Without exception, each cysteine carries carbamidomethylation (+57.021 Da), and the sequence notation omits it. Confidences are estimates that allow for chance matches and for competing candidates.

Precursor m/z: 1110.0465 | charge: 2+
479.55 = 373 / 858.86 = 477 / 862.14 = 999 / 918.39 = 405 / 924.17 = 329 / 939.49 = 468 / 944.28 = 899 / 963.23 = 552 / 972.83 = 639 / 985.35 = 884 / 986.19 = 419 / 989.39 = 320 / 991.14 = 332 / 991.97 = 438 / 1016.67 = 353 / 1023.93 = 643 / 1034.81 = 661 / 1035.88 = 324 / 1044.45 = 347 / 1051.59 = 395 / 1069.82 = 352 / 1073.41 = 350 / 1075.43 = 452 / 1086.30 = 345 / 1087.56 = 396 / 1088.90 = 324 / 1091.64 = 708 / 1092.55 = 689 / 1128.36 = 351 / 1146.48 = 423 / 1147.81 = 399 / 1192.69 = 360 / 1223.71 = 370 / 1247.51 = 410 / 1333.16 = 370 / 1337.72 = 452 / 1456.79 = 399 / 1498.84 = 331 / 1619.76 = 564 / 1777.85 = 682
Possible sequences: {"AVASISAGNDDAIGTMIADAIDK": "60%"}
Peak annotations:
479.55 = 373 [n/a] / 858.86 = 477 [n/a] / 862.14 = 999 [n/a] / 918.39 = 405 [n/a] / 924.17 = 329 [n/a] / 939.49 = 468 [n/a] / 944.28 = 899 [n/a] / 963.23 = 552 [n/a] / 972.83 = 639 [n/a] / 985.35 = 884 [n/a] / 986.19 = 419 [n/a] / 989.39 = 320 [n/a] / 991.14 = 332 [n/a] / 991.97 = 438 [n/a] / 1016.67 = 353 [n/a] / 1023.93 = 643 [n/a] / 1034.81 = 661 [y10] / 1035.88 = 324 [y10 isotope] / 1044.45 = 347 [n/a] / 1051.59 = 395 [n/a] / 1069.82 = 352 [n/a] / 1073.41 = 350 [n/a] / 1075.43 = 452 [n/a] / 1086.30 = 345 [n/a] / 1087.56 = 396 [n/a] / 1088.90 = 324 [n/a] / 1091.64 = 708 [n/a] / 1092.55 = 689 [n/a] / 1128.36 = 351 [n/a] / 1146.48 = 423 [n/a] / 1147.81 = 399 [y11] / 1192.69 = 360 [n/a] / 1223.71 = 370 [n/a] / 1247.51 = 410 [n/a] / 1333.16 = 370 [n/a] / 1337.72 = 452 [n/a] / 1456.79 = 399 [b16-H2O] / 1498.84 = 331 [n/a] / 1619.76 = 564 [y16] / 1777.85 = 682 [y18]

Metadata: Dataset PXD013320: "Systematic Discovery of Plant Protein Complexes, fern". organism=Ceratopteris richardii. Conditions of this sample: run type: fraction series; material: frond extract; extract: native extract, size exclusion chromatography. The digestion used trypsin. For these measurements the instrument was Orbitrap Fusion. The fragment scans are low resolution (about ±0.5 m/z).